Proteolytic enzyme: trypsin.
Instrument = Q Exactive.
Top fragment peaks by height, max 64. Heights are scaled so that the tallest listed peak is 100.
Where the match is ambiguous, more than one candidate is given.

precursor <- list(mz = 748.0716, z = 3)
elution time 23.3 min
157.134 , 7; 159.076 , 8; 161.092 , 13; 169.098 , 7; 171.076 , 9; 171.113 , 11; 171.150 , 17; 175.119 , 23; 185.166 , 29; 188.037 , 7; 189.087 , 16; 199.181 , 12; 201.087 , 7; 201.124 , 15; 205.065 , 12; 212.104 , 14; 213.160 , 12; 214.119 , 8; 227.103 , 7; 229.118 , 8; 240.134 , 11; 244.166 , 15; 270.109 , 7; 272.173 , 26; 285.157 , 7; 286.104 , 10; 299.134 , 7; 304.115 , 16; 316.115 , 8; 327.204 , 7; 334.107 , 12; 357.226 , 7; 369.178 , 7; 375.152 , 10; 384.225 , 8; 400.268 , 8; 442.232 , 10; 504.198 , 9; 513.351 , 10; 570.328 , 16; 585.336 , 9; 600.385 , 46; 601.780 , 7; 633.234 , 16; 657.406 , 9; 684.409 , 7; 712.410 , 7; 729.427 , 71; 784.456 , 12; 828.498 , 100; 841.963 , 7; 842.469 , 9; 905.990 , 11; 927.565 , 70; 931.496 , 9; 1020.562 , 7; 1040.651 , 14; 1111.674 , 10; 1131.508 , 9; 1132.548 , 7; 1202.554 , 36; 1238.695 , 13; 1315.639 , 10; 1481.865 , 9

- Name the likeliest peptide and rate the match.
  STDAEEKPTTAAIVVESLRPK (confidence 0.99)

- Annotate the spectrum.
  244.17 -> y2; 400.27 -> y3; 513.35 -> y4; 600.39 -> y5; 729.43 -> y6; 828.50 -> y7; 927.57 -> y8; 1040.65 -> y9; 1111.67 -> y10; 1481.87 -> y14; 189.09 -> b2; 304.12 -> b3; 375.15 -> b4; 504.20 -> b5; 633.23 -> b6; 1131.51 -> b11; 1202.55 -> b12; 601.78 -> b12++; 1315.64 -> b13; 171.08 -> b2-H2O; 286.10 -> b3-H2O; 161.09 -> a2; 185.17 -> int(IV-CO); 201.09 -> int(AE); 201.12 -> int(SL); 213.16 -> int(IV); 229.12 -> int(VE); 316.12 -> int(DAE); 327.20 -> int(KPT); 357.23 -> int(SLR); 442.23 -> int(PTTAA)

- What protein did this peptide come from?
  DnaK suppressor protein (Modular protein) (dksA, A0A0K2G9N8), residues 27 to 47.

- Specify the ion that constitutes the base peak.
  The peak at m/z 828.498 is y7: the last 7 residues (VESLRPK), charge 1+.